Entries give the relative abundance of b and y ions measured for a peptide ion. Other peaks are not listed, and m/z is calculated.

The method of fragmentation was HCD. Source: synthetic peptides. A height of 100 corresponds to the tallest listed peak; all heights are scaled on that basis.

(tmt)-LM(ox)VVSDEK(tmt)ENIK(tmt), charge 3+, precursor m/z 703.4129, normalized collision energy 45
  343.2543 100 (b1)
  376.2757 80 (y1)
  489.3598 30 (y2)
  490.2897 16 (b2)
  545.3552 14 (y5++)
  589.3581 4 (b3)
  603.4027 39 (y3)
  609.8765 34 (y6++)
  667.3900 17 (y7++)
  688.4265 2 (b4)
  710.9060 11 (y8++)
  732.4453 27 (y4)
  760.4402 11 (y9++)
  809.9744 4 (y10++)
  890.4855 5 (b6)
  1089.7032 4 (y5)
  1218.7458 4 (y6)
  1420.8048 7 (y8)
  1519.8732 4 (y9)
  1732.9556 3 (b11)

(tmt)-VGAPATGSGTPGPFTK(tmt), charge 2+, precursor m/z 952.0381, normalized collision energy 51
  329.2386 56 (b1)
  376.2757 20 (y1)
  386.2601 100 (b2)
  457.2972 48 (b3)
  477.3234 16 (y2)
  554.3500 5 (b4)
  624.3918 4 (y3)
  625.3871 9 (b5)
  721.4446 5 (y4)
  726.4348 2 (b6)
  778.4661 5 (y5)
  783.4562 2 (b7)
  870.4882 1 (b8)
  875.5188 3 (y6)
  927.5097 1 (b9)

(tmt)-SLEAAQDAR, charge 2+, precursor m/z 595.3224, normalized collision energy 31
  175.1190 9 (y1)
  246.1561 100 (y2)
  317.2022 5 (b1)
  430.2863 4 (b2)
  559.3289 12 (b3)
  630.3660 9 (b4)
  631.3158 7 (y6)
  701.4031 9 (b5)
  760.3584 4 (y7)
  829.4617 6 (b6)
  873.4424 5 (y8)
  944.4886 88 (b7)
  1015.5258 5 (b8)

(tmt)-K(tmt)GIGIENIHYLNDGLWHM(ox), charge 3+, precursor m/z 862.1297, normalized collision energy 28
  166.0532 24 (y1)
  303.1122 90 (y2)
  464.3232 7 (b5++)
  489.1915 29 (y3)
  528.8445 19 (b6++)
  585.8660 50 (b7++)
  642.4080 90 (b8++)
  651.2902 19 (y10++)
  659.2970 38 (y5)
  710.9374 96 (b9++)
  792.4691 70 (b10++)
  849.0112 37 (b11++)
  888.3669 10 (y7)
  906.0327 11 (b12++)
  963.5461 100 (b13++)
  992.0568 19 (b14++)
  1001.4509 18 (y8)
  1048.5989 62 (b15++)
  1056.6818 6 (b6)
  1141.6385 67 (b16++)
  1164.5143 28 (y9)
  1283.8087 21 (b8)

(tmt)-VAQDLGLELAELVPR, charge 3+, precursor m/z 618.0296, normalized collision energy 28
  272.1717 62 (y2)
  371.2401 41 (y3)
  463.7689 34 (y8++)
  484.3242 38 (y4)
  613.3668 77 (y5)
  643.3613 47 (b4)
  684.4039 100 (y6)
  756.4453 29 (b5)
  797.4880 57 (y7)
  813.4668 99 (b6)
  926.5306 78 (y8)
  1055.5934 47 (b8)
  1096.6361 13 (y10)

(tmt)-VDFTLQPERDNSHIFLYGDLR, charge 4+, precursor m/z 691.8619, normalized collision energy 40
  175.1190 22 (y1)
  288.2030 100 (y2)
  329.2386 7 (b1)
  403.2299 2 (y3)
  444.2656 26 (b2)
  460.2514 5 (y4)
  590.2987 3 (b13+++)
  591.3340 16 (b3)
  623.3148 22 (y5)
  658.3640 2 (b9++)
  692.3817 38 (b4)
  715.8775 11 (b10++)
  736.3988 24 (y6)
  772.8990 17 (b11++)
  774.3940 1 (y19+++)
  803.4102 19 (y13++)
  805.4657 15 (b5)
  816.4150 47 (b12++)
  883.4672 47 (y7)
  884.9444 18 (b13++)
  916.4579 5 (y15++)
  933.5243 13 (b6)
  941.4865 1 (b14++)
  996.5513 9 (y8)
  1159.6196 2 (b8)

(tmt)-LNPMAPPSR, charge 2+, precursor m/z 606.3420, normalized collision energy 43
  175.1190 76 (y1)
  228.6319 2 (y4++)
  262.1510 4 (y2)
  343.2543 60 (b1)
  359.2037 10 (y3)
  456.2565 55 (y4)
  457.2972 100 (b2)
  527.2936 17 (y5)
  554.3500 14 (b3)
  658.3341 6 (y6)
  685.3904 43 (b4)
  755.3868 41 (y7)
  756.4276 32 (b5)
  869.4298 17 (y8)

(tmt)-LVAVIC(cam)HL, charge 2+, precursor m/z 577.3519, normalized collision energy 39
  269.1608 35 (y2)
  343.2543 19 (b1)
  429.1915 10 (y3)
  442.3227 25 (b2)
  513.3598 71 (b3)
  542.2755 2 (y4)
  612.4282 100 (b4)
  725.5123 46 (b5)
  885.5429 17 (b6)

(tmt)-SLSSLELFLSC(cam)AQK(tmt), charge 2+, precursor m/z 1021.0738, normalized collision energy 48
  317.2022 100 (b1)
  376.2757 42 (y1)
  430.2863 45 (b2)
  504.3343 14 (y2)
  517.3184 51 (b3)
  575.3714 9 (y3)
  604.3503 72 (b4)
  717.4344 34 (b5)
  735.4021 8 (y4)
  822.4341 8 (y5)
  846.4770 79 (b6)
  959.5611 27 (b7)

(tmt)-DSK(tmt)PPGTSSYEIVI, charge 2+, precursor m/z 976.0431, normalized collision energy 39
  132.1019 1 (y1)
  231.1703 8 (y2)
  345.1971 21 (b1)
  432.2292 6 (b2)
  571.3345 17 (b7++)
  614.8505 25 (b8++)
  636.3603 3 (y5)
  658.3665 60 (b9++)
  739.8982 43 (b10++)
  789.4871 26 (b3)
  803.9481 5 (y13++)
  804.4195 100 (b11++)
  860.9615 8 (b12++)
  886.5399 2 (b4)
  1040.6140 2 (b6)
  1141.6617 1 (b7)
  1162.5990 2 (y11)
  1315.7258 2 (b9)
  1607.8317 3 (b11)